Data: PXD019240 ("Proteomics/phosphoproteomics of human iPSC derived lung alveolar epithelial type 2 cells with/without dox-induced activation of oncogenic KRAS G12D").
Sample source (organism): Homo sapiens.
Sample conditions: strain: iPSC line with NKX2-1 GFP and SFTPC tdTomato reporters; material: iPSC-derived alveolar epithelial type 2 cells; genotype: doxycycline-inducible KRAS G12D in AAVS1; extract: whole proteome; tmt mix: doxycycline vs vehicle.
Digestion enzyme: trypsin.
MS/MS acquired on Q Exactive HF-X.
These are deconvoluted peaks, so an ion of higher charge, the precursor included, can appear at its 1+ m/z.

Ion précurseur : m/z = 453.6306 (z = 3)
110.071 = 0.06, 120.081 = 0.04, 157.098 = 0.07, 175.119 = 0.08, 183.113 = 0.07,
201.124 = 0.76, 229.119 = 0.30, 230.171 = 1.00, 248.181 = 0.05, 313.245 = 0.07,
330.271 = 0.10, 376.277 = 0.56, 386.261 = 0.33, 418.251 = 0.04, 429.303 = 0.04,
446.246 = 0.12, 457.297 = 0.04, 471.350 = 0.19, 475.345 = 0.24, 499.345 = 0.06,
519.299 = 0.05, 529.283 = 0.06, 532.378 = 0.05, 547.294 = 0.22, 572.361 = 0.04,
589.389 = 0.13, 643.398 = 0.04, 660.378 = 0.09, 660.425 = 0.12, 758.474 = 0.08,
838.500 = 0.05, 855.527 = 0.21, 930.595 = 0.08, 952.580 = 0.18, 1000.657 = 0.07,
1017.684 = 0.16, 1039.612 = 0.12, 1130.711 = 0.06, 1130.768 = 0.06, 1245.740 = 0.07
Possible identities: {"DLLK[TMT6plex]ANVK[TMT6plex]": "very strong"}
Molecular formula: C56[13C]8H113N13[15N]2O16 | Calculated monoisotopic mass: 1357.8699 Da | Matched intensity: 60% | Bonds covered: 6 of 7 | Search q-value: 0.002 | Residues the ladder does not order: D1-L2
Fragment matches: 201.124 = a2, 229.119 = b2, 230.171 = tag ion, 376.277 = y1, 429.303 = int. K[TMT6plex]A, 471.350 = int. LK[TMT6plex], 475.345 = y2, 572.361 = y3-NH3, 589.389 = y3, 643.398 = y4-NH3, 660.425 = y4, 1000.657 = y5-NH3, 1017.684 = y5, 1130.768 = y6